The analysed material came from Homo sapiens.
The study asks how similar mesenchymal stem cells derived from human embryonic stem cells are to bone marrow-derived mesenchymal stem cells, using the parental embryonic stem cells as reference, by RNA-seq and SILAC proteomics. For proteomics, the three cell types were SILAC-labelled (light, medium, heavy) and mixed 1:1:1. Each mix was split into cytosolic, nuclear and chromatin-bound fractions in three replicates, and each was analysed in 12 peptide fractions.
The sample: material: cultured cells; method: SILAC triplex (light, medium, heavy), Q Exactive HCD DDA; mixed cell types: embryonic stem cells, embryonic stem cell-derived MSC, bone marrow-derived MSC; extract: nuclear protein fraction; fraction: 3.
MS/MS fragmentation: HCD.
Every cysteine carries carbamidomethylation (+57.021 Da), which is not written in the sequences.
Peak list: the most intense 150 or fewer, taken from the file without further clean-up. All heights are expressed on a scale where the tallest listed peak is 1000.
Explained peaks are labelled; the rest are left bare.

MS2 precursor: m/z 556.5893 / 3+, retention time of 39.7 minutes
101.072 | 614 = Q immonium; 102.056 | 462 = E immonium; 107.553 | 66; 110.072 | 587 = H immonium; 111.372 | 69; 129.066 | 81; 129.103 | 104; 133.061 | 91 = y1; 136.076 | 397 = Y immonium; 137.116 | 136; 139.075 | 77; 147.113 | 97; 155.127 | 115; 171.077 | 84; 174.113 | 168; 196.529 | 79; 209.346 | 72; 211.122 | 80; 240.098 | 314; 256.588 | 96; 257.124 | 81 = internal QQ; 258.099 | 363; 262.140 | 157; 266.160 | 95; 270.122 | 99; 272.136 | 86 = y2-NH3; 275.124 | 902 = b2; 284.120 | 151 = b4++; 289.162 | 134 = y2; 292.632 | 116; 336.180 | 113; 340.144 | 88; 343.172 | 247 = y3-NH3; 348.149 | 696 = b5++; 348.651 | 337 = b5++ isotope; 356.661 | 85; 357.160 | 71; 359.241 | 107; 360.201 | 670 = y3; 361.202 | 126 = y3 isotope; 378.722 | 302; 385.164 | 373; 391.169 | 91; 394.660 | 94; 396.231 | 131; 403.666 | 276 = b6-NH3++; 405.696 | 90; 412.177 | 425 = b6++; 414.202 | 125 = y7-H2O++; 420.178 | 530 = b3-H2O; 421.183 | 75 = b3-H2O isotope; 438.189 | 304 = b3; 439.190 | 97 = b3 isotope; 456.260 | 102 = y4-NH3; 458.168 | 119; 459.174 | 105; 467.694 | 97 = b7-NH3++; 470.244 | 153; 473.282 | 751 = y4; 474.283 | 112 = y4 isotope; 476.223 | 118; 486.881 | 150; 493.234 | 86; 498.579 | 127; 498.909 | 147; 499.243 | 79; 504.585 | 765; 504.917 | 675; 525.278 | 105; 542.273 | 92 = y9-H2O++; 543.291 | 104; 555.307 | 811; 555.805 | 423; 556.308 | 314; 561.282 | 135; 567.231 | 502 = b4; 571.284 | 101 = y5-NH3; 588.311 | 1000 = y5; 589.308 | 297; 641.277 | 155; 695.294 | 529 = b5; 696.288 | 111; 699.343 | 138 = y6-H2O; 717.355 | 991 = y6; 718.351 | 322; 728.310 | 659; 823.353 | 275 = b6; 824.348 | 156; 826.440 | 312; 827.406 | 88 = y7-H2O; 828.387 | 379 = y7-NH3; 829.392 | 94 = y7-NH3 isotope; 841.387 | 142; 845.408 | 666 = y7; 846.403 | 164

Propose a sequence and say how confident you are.
HHYEQQQEDLARN [99%]